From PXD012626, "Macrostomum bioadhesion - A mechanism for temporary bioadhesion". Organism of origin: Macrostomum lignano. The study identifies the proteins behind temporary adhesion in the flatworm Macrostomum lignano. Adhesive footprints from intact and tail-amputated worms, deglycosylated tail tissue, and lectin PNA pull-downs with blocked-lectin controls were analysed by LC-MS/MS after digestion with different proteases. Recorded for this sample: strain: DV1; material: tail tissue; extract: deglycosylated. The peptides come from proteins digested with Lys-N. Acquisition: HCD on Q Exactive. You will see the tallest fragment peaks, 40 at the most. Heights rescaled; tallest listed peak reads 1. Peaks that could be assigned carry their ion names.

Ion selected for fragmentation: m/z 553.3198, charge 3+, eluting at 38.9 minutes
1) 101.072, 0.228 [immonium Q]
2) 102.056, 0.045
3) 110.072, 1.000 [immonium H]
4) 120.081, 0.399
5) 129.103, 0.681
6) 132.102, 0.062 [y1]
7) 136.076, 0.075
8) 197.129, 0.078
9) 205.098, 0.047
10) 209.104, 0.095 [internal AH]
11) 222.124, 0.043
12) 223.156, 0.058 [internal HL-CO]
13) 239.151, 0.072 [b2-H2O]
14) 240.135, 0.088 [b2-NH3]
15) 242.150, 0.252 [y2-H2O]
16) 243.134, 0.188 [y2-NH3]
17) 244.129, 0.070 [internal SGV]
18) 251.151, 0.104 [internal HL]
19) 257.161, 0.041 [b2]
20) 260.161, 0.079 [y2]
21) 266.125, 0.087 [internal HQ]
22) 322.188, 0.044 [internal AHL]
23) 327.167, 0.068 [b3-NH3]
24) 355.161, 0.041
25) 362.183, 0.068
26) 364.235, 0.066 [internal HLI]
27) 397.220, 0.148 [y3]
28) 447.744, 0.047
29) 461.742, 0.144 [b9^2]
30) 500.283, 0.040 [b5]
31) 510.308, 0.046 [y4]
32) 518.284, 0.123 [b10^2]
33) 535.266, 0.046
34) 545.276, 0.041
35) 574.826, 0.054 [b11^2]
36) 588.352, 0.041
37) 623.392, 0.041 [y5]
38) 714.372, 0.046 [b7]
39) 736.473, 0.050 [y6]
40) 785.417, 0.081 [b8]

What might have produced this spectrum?
1. KQSGVVDAHLILHQL (confidence 0.99)

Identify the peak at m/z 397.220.
The ion observed at m/z 397.220 is y3. It represents the last 3 residues (HQL), charge 1+.

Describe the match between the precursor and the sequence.
Theoretical m/z 553.3177; mass error +3.9 ppm.

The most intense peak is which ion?
For m/z 110.072, the assignment is immonium H: the immonium ion of histidine.